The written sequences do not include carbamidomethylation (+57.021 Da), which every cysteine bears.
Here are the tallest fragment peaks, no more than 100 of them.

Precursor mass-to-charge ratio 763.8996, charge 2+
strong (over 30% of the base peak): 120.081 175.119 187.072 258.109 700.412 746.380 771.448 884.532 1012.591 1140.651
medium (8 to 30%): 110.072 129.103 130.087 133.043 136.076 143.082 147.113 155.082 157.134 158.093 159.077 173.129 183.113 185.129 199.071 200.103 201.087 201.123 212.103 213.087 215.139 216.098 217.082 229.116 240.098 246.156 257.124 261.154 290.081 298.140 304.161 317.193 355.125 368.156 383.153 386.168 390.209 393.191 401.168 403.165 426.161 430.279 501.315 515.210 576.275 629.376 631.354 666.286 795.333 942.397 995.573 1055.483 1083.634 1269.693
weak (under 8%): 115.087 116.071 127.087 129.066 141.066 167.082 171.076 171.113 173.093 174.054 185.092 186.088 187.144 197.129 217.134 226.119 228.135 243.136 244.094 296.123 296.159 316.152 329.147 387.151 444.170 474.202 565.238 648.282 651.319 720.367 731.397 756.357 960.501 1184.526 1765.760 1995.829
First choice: DAAEGAQLAAQALAAR
Conf.: 99%
Alternative assignments: nothing close
Modified residues: none
Theoretical neutral mass: 1525.7849 Da
Precursor error: -0.1 ppm
Share of listed intensity explained: 55%
Bond coverage: 14 of 15
Residues the ladder does not order: D1-A2
Fragment matches:
  115.09 internal AA-CO
  129.07 internal GA
  143.08 internal AA
  157.13 internal LA-CO
  158.09 y1-NH3
  159.08 a2
  173.09 internal AE-CO
  175.12 y1
  185.13 internal LA
  187.07 b2
  200.10 internal AQ
  201.09 internal AE
  240.10 b3-H2O
  246.16 y2
  257.12 internal GAQ
  258.11 b3
  317.19 y3
  329.15 internal AAEG
  386.17 internal EGAQ
  387.15 b4
  426.16 b5-H2O
  430.28 y4
  444.17 b5
  501.32 y5
  515.21 b6
  629.38 y6
  700.41 y7
  756.36 b8
  771.45 y8
  884.53 y9
  995.57 y10-NH3
  1012.59 y10
  1083.63 y11
  1140.65 y12
  1269.69 y13

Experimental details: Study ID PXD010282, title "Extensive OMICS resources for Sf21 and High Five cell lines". Organisms in this study: Spodoptera frugiperda and Trichoplusia ni. Sample details: strain: Sf21; material: cells; extract: tryptic peptides, high pH reversed-phase prefractionated; method: MaxQuant Andromeda peak list, HCD FTMS. The protease used was trypsin. Fragment m/z values are singly charged equivalents where a charge could be assigned, and as recorded otherwise.